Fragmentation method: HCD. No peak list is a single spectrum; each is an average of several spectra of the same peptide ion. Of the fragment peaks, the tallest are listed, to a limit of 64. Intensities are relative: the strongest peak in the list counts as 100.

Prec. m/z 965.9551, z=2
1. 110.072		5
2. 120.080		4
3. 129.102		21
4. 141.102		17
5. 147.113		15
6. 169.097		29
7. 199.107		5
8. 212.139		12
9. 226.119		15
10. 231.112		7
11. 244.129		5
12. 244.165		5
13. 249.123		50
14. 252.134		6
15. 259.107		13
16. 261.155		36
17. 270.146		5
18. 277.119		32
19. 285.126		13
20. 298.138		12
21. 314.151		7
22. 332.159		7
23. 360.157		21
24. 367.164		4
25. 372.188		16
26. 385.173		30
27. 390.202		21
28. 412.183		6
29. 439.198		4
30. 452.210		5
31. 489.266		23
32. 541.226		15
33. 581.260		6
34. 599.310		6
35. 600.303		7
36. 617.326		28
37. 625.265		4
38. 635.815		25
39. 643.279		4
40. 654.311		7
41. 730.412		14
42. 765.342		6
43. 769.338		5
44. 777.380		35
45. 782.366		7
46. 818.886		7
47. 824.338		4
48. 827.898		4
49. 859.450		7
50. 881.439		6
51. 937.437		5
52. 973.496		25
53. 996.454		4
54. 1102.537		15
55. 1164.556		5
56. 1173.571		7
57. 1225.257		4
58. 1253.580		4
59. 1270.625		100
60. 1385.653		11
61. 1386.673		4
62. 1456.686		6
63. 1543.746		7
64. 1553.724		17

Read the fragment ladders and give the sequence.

The precursor sits at m/z 965.9551 with charge 2+, so the neutral mass is 1929.896 Da.

y ions in order from the C-terminus, measured from water plus a proton (19.018):
y1 147.113: +128.095 = K
y2 261.155: +114.042 = N
y3 390.202: +129.047 = E
y4 489.266: +99.064 = V
y5 617.326: +128.060 = Q
y6 730.412: +113.086 = L/I
y7 859.450: +129.038 = E
y8 973.496: +114.046 = N
y9 1102.537: +129.041 = E
y10 1173.571: +71.034 = A
y11 1270.625: +97.054 = P
y12 1385.653: +115.028 = D
y13 1456.686: +71.033 = A
Last y ion to MH+: 474.22 = a gap, not read here

Together the steps give [474.22 Da]ADPAENELQVENK, with each open stretch written as its mass. L = Leu or Ile.

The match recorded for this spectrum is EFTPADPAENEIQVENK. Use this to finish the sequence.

474.22 = EFTP (calculated 474.211)
The whole peptide comes to 1929.896 Da, against 1929.896 measured.

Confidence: 99%
Peaks accounted for: 1270.63 y11; 249.12 a2; 261.16 y2; 777.38 y14(2+); 277.12 b2; 385.17 int. TPAD; 169.10 int. PA; 617.33 y5; 635.82 y11(2+); 973.50 y8; 489.27 y4; 360.16 b3-H2O; 390.20 y3; 129.10 y1-H2O; 141.10 int. PA-CO; 372.19 y3-H2O; 1102.54 y9; 541.23 int. PAENE; 147.11 y1; 730.41 y6; 259.11 b2-H2O; 298.14 int. PAE; 1385.65 y12; 859.45 y7; 1173.57 y10; 600.30 y5-NH3; 818.89 y15-H2O(2+); 654.31 int. PAENEI; 581.26 int. PADPAE; 599.31 y5-H2O; 252.13 int. TPA-H2O; 1456.69 y13; 412.18 int. PAEN; 244.13 y2-NH3; 270.15 int. TPA; 452.21 int. PADPA; 199.11 int. TP; 827.90 y15(2+); 120.08 immonium F; 1386.67 y12 M+1; 643.28 b6-H2O